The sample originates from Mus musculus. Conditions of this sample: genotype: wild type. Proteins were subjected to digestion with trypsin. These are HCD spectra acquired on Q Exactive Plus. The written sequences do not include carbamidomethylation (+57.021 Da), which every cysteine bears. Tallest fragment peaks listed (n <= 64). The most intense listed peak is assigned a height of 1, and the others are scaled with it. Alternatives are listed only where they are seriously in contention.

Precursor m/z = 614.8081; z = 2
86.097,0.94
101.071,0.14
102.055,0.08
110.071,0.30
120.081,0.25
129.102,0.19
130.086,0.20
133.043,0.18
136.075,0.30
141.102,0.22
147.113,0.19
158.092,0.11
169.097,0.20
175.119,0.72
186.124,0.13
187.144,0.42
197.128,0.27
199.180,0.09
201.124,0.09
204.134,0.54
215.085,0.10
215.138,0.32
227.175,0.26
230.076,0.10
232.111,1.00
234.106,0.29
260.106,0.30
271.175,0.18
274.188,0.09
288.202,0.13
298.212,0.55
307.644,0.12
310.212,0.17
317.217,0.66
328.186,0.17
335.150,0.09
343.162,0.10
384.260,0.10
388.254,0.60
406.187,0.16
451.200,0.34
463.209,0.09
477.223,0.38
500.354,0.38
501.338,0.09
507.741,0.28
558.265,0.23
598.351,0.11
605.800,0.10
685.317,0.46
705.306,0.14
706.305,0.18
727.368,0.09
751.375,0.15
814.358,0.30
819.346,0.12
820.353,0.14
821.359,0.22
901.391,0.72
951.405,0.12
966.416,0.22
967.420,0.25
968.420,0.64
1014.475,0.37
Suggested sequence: LTLSEAHAACR
ID confidence: 99%
Calculated mass: 1227.6030 Da; Bond coverage: 10 of 10; From protein: Hyaluronan and proteoglycan link protein 2 (Hapln2, Q9ESM3); Protein positions: 257-267; Species: Mus musculus
Explained peaks: 86.097 (immonium L/I); 901.391 (y8); 175.119 (y1); 685.317 (y6); 187.144 (a2); 477.223 (y4); 1014.475 (y9); 451.200 (y8²⁺); 215.138 (b2); 814.358 (y7); 110.071 (immonium H); 507.741 (y9²⁺); 197.128 (b2-H2O); 558.265 (y10²⁺); 133.043 (immonium C(cam)); 310.212 (b3-H2O); 406.187 (y3); 307.644 (y5²⁺); 158.092 (y1-NH3); 605.800 (parent-H2O²⁺); 343.162 (y6²⁺); 201.124 (int. LS); 335.150 (y2); 102.055 (immonium E)
Probable co-eluting peptide: CVFNGNAGACR (2+, m/z 613.26): 260.106 (b2); 463.209 (y4); 705.306 (y7); 819.346 (y8); 966.416 (y9)